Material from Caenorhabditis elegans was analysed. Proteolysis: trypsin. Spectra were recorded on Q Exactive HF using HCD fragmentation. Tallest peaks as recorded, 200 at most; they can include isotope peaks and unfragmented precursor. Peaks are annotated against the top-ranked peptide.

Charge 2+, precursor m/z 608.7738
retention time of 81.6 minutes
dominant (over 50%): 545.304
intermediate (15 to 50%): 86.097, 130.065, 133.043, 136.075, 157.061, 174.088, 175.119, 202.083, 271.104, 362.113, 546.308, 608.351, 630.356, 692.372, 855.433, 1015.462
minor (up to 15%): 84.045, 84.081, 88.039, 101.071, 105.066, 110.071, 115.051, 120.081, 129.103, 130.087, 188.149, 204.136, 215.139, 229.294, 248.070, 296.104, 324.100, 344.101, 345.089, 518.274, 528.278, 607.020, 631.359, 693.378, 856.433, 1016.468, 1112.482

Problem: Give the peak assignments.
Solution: 175.119 -> y1 | 545.304 -> y5 | 692.372 -> y6 | 855.433 -> y7 | 1015.462 -> y8 | 202.083 -> b2 | 362.113 -> b3 | 528.278 -> y5-17 | 344.101 -> b3-18 | 345.089 -> b3-17 | 174.088 -> a2 | 248.070 -> internal-SC[+57.0215] | 296.104 -> internal-C[+57.0215]Y-28 | 324.100 -> internal-C[+57.0215]Y | 120.081 -> imm F | 133.043 -> imm C(cam) | 136.075 -> imm Y | 546.308 -> y5 iso1 | 693.378 -> y6 iso1 | 856.433 -> y7 iso1 | 1016.468 -> y8 iso1

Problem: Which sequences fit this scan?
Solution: NSC[+57.0215]YFPSSVR
How sure: very high, 99%
Other candidates: none

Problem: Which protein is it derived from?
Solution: Anion exchange protein (abts-1, B3WFV9), residues 766 to 775 (not unique: other genes encoding it, 1).

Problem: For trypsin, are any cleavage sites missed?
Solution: No, none.

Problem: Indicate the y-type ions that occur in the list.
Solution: y1, y5, y6, y7 and y8.

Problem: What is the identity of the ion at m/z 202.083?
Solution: The peak at m/z 202.083 is b2: the first 2 residues (NS), charge 1+.